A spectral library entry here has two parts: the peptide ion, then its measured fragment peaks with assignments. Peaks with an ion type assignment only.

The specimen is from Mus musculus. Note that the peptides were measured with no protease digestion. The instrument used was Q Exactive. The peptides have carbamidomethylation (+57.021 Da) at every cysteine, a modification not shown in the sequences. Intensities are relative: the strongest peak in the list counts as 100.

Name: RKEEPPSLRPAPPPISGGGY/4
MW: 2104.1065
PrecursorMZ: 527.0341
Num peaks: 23
102.0549 1 imm(E)
136.0751 18 imm(Y)
145.0601 2 int(SG)
182.0805 17 y1
201.1224 2 int(SL)
202.0812 2 int(SGG)
239.1013 8 y2
259.1024 2 int(SGGG)
296.1230 1 y3
543.2844 2 b4
640.3380 1 b5
1093.6138 2 b9
1233.7024 4 a11
1261.6945 100 b11
1330.7512 3 a12
1340.7324 2 b12-18
1358.7429 94 b12
1455.8021 19 b13
1552.8452 4 b14
1637.9414 12 a15
1665.9351 16 b15
1734.9597 3 b16-18
1752.9642 2 b16
Confidence: secure, 99%

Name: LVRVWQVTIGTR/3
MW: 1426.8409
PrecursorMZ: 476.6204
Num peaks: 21
101.0698 10 imm(Q)
175.1190 13 y1
185.1649 15 a2
187.1438 15 int(TI-28)
201.1231 8 int(VT)
215.1386 8 int(TI)
316.1611 9 y3-17
333.1876 48 y3
446.2719 51 y4
547.3197 100 y5
626.4160 26 a5
646.3885 41 y6
654.4084 36 b5
754.4757 19 a6
765.4391 10 b6-17
782.4658 84 b6
982.5792 11 b8
1198.6637 13 y10-17
1215.6951 23 y10
1297.7422 13 y11-17
1314.7677 19 y11
Confidence: secure, 99%

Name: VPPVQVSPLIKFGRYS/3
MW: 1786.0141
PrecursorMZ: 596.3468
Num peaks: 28
101.0713 2 imm(Q)
120.0809 7 imm(F)
136.0756 5 imm(Y)
169.1330 19 a2
197.1283 13 b2
200.1390 1 int(VQ-28)
228.1338 2 int(VQ)
294.1804 1 b3
325.1862 9 int(PVQ)
424.2554 3 int(PVQV)
482.2348 4 y4
511.2872 3 int(PVQVS)
521.3091 2 b5
608.3393 4 int(PPVQVS)
629.3020 15 y5
688.8857 1 y12-18^2
757.3967 16 y6
870.4805 5 y7
1080.6162 17 y9
1167.6492 16 y10
1266.7216 9 y11
1377.7576 8 y12-17
1394.7759 15 y12
1493.8463 8 y13
1572.8822 2 y14-18
1590.8962 61 y14
1669.9475 2 y15-18
1687.9448 100 y15
Confidence: secure, 99%